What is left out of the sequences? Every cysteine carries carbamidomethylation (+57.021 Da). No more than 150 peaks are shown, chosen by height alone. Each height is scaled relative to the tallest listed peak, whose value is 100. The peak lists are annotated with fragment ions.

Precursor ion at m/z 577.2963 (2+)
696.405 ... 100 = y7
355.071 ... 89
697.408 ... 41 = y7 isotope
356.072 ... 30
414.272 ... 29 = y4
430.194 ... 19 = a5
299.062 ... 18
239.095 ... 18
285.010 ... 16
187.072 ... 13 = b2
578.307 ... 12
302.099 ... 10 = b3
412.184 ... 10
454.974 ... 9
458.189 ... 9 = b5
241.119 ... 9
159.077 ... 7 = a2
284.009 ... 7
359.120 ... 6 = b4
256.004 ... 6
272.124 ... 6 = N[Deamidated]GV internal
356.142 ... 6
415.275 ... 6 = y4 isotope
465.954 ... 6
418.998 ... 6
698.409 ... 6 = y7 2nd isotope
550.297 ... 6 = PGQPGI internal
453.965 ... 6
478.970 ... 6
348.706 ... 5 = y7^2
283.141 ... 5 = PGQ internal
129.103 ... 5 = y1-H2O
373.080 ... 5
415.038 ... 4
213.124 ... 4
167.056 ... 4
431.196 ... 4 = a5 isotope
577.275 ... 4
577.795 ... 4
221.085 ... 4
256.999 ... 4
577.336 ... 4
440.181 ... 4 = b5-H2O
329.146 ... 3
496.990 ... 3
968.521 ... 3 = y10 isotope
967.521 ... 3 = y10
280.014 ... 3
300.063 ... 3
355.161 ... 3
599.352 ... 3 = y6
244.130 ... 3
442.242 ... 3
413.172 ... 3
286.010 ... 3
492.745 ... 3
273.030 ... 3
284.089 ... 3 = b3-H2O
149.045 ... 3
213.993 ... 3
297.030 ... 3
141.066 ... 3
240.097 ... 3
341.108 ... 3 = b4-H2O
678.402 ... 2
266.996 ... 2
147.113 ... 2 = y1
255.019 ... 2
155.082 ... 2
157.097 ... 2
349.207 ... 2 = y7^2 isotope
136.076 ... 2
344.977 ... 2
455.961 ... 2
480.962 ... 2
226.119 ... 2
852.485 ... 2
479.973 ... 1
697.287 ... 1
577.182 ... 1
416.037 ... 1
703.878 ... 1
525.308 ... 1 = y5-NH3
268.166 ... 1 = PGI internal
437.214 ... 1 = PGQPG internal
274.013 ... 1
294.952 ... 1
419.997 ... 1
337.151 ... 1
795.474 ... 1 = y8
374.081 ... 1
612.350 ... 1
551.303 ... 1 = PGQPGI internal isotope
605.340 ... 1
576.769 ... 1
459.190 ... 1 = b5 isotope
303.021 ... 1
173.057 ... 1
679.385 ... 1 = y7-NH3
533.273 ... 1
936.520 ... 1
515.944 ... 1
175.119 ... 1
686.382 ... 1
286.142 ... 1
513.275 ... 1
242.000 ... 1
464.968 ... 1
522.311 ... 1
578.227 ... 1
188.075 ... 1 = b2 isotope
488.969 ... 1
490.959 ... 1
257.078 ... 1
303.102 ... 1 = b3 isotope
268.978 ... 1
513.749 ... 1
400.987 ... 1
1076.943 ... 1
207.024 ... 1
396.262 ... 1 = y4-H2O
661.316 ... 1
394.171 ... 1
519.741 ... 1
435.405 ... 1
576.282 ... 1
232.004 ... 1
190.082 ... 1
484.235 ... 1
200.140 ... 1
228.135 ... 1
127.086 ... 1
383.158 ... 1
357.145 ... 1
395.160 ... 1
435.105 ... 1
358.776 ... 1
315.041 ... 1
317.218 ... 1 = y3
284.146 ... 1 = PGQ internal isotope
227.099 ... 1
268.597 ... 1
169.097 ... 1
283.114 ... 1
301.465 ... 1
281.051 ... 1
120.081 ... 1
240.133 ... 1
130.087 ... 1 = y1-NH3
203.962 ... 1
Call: GEN[Deamidated]GVPGQPGIK
Certainty: 99%
Molecular formula: C49H80N14O18; Cleavages seen: 8 of 11; Protein: Collagen alpha-1(X) chain (COL10A1, Q03692); Location: 223-234; Observed mass: 1152.578 Da; Residues whose order the peaks leave open: G1-E2, G7-Q8, G10-I11

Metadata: The sample originates from Homo sapiens. Proteins were digested with trypsin. Fragment ions were generated by HCD.